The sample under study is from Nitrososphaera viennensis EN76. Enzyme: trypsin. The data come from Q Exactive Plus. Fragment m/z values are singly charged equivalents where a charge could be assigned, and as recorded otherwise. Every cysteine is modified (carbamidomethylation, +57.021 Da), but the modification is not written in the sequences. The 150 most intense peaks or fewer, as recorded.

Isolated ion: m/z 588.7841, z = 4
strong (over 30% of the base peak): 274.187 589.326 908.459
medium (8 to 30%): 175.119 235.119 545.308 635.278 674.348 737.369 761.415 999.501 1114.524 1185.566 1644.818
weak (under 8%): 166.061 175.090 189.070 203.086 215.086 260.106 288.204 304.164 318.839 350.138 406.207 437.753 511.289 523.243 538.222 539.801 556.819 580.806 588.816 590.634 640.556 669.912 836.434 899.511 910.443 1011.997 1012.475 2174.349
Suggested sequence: AGMADYVTLNRHDPHEGVDVR, 0.90
Chemical formula: C99H154N32O33S
Calculated mass: 2351.1077 Da
Bonds covered: 8 of 20
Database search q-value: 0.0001
Precursor neutral mass: 2351.107 Da
Residues the ladder does not order: A1-M3, A4-V7, T8-D13, G17-D19
Peak annotations:
ion	m/z
internal MA-CO	175.090
y1	175.119
internal GM	189.070
internal MA	203.086
internal PH	235.119
b3	260.106
y2	274.187
internal ADY	350.138
y7^2+	406.207
y5	545.308
internal PHEGVD	635.278
y6	674.348
y8	908.459
y14	1644.818